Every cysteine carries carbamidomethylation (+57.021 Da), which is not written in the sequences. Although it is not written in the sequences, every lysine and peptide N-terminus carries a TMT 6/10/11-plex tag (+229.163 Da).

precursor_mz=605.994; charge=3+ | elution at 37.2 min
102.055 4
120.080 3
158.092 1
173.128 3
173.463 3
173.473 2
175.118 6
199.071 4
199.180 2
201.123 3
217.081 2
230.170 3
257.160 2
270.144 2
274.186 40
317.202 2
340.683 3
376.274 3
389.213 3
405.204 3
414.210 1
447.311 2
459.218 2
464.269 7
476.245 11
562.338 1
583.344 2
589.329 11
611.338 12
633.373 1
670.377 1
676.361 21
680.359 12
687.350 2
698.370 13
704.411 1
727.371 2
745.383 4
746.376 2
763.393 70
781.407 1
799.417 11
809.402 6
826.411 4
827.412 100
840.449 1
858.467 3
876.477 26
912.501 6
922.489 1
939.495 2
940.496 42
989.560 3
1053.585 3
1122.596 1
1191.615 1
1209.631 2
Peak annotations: y1 +R = 175.118, y2 +V = 274.186, y3 +D = 389.213, y4 +S = 476.245, y5 +I = 589.329, y6 +S = 676.361, y7 +S = 763.393, y8 +I = 876.477, y9 +I = 989.560, b1 +S = 317.202, b2 +F = 464.269, b3 +F = 611.338, b4 +S = 698.370, b5 +E = 827.412, b6 +I = 940.496, b7 +I = 1053.585, y1-NH3 = 158.092, y2-NH3 = 257.160, y4-NH3 = 459.218, y7-H2O = 745.383, y8-H2O = 858.467, b4-H2O = 680.359, b5-H2O = 809.402, b6-H2O = 922.489, b8-H2O = 1122.596, b9-H2O = 1209.631, a3 = 583.344, a4 = 670.377, a5 = 799.417, a6 = 912.501, internal IS-CO = 173.128, internal SE-H2O = 199.071, internal IS = 201.123, internal SE = 217.081, imm(E) = 102.055, imm(F) = 120.080, cleaved tag = 230.170
Putative peptide: SFFSEIISSISDVR - 99%
Mods: only the fixed ones; Calculated monoisotopic mass: 1814.9617 Da; Share of listed intensity explained: 92%; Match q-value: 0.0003; Source protein: Protein phosphatase PP2A regulatory subunit B (CTHT_0010180, G0S0I9); Protein positions: 287-300; Organism: Chaetomium thermophilum

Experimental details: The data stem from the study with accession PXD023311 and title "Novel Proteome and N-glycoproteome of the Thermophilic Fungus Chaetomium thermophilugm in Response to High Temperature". Sample species: Thermochaetoides thermophila. Recorded for this sample: strain: CGMCC 3.17990; material: mycelium; medium: CCM medium; time: 3 days growth; temperature: 30, 50 and 55 °C mixed in one TMT set; fraction: 4. The peptides come from proteins digested with trypsin. Spectra were recorded on Q Exactive Plus using HCD fragmentation.